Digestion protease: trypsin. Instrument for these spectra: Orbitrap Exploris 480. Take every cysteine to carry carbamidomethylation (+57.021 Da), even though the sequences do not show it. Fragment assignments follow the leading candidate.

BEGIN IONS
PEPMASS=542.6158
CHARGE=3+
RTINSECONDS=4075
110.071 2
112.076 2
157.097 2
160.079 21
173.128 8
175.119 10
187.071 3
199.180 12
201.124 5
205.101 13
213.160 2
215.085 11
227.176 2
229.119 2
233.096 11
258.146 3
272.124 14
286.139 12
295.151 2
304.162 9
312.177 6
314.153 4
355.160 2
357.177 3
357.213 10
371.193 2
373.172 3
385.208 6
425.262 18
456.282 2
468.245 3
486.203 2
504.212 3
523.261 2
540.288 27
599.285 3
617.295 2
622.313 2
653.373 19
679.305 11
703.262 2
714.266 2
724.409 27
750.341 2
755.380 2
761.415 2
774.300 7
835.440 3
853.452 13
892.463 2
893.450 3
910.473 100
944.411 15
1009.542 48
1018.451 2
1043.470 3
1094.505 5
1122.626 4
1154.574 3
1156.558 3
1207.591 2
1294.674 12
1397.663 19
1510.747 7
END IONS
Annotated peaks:
* 175.12 = y1 +R
* 312.18 = y2 +H
* 425.26 = y3 +I
* 540.29 = y4 +D
* 653.37 = y5 +I
* 724.41 = y6 +A
* 853.45 = y7 +E
* 910.47 = y8 +G
* 1009.54 = y9 +V
* 1122.63 = y10 +I
* 1294.67 = y12 +GD
* 233.10 = b2 +MT
* 504.21 = b5 +VGD
* 617.30 = b6 +I
* 295.15 = y2-NH3
* 523.26 = y4-NH3
* 835.44 = y7-H2O
* 892.46 = y8-H2O
* 893.45 = y8-NH3
* 215.09 = b2-H2O
* 314.15 = b3-H2O
* 486.20 = b5-H2O
* 599.29 = b6-H2O
* 755.38 = b8-H2O
* 205.10 = a2
* 157.10 = int VG
* 173.13 = int TV-CO
* 187.07 = int GE
* 201.12 = int TV
* 213.16 = int IV
* 229.12 = int DI
* 258.15 = int TVG
* 272.12 = int VGD
* 286.14 = int GDI
* 357.18 = int VGEA
* 371.19 = int GEAI
* 373.17 = int TVGD
* 385.21 = int VGDI
* 110.07 = H immonium
Best hit: MTVGDIVGEAIDIHR 99%
PTMs: none | Formula: C69H116N20O23S | Mass error: +0.8 ppm | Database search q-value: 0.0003 | Observed mass: 1624.826 Da